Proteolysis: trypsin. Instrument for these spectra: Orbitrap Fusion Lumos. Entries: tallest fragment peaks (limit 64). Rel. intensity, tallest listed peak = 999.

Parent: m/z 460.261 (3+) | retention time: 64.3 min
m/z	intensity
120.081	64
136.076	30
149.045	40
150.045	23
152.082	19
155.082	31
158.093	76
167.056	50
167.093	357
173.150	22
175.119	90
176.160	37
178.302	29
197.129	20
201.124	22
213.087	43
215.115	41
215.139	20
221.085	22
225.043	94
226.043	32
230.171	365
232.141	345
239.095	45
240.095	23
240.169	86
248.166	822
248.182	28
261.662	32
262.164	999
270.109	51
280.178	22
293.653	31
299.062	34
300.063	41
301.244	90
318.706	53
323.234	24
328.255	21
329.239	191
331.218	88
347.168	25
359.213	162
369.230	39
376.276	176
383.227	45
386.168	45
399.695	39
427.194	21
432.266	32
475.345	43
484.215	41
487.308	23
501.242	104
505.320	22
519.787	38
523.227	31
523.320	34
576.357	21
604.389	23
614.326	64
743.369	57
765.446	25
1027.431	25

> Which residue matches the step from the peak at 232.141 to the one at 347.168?
The residue mass of aspartate (D) is 115.027, which matches the gap of 115.027.

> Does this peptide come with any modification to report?
Yes. To report: a TMT 6/10/11-plex tag on the N-terminus and carbamidomethylation on H2.

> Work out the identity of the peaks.
y1 (175.119), y2 (232.141), y3 (347.168), y5 (501.242), y6 (614.326), y7 (743.369), b1 (329.239), b2 (523.320), b2++ (262.164), b3++ (318.706), b4 (765.446), b4++ (383.227), y1-NH3 (158.093), y2-NH3 (215.115), y4-NH3 (427.194), y5-NH3 (484.215), a1 (301.244), internal-GP (155.082), internal-PD (213.087), internal-GPD (270.109), whole tag (230.171)

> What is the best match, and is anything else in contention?
(tmt)-VH(cam)IEIGPDGR [90%]

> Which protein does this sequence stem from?
Heterogeneous nuclear ribonucleoprotein H (Hnrnph1, O35737), residues 317 to 326 (not unique: other genes encoding it, 2).

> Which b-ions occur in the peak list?
b1, b2, b3 and b4.

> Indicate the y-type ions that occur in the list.
y1, y2, y3, y5, y6 and y7.

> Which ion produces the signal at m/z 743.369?
Ion: y7. m/z: 743.369. Corresponds to the last 7 residues (EIGPDGR), charge 1+.